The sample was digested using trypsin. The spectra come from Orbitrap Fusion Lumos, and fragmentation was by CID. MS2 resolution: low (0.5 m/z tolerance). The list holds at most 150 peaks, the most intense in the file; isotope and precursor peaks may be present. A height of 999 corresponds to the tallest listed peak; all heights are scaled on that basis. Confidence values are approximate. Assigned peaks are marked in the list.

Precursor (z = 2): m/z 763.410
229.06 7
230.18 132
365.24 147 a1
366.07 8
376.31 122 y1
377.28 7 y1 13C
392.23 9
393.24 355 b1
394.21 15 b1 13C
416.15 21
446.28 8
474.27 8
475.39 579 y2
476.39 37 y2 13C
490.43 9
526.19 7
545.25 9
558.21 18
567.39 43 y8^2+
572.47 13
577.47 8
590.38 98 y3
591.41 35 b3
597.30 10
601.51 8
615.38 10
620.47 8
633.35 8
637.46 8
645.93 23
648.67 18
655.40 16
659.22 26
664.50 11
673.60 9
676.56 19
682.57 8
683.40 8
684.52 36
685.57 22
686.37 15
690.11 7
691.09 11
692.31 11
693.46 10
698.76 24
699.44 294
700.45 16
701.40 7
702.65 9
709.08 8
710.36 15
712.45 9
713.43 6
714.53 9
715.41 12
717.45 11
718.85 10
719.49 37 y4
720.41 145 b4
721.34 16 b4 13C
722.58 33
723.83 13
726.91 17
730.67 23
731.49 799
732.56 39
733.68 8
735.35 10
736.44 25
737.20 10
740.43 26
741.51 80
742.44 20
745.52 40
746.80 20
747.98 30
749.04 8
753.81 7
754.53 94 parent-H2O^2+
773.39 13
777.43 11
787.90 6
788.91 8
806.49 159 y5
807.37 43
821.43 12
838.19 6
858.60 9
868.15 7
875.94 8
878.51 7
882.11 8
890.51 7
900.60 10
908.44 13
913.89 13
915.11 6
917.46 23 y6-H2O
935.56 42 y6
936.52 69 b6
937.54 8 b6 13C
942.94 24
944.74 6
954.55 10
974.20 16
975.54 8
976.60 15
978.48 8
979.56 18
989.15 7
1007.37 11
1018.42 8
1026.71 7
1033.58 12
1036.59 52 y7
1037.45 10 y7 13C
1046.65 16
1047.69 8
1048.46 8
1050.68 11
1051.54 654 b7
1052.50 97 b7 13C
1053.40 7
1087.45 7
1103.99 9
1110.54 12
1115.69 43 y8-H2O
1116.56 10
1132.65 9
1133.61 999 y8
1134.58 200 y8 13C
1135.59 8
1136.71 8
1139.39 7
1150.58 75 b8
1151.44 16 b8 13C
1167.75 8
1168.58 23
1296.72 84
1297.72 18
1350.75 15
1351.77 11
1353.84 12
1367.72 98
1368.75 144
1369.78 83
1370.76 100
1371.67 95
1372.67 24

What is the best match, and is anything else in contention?
[+229.1629]-YPTESEDVK[+229.1629] [almost certain]

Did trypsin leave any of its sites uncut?
None were missed.

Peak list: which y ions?
y1, y2, y3, y4, y5, y6, y7 and y8.

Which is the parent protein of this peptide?
Vesicular acetylcholine transporter (Slc18a3, O35304), residues 115 to 123.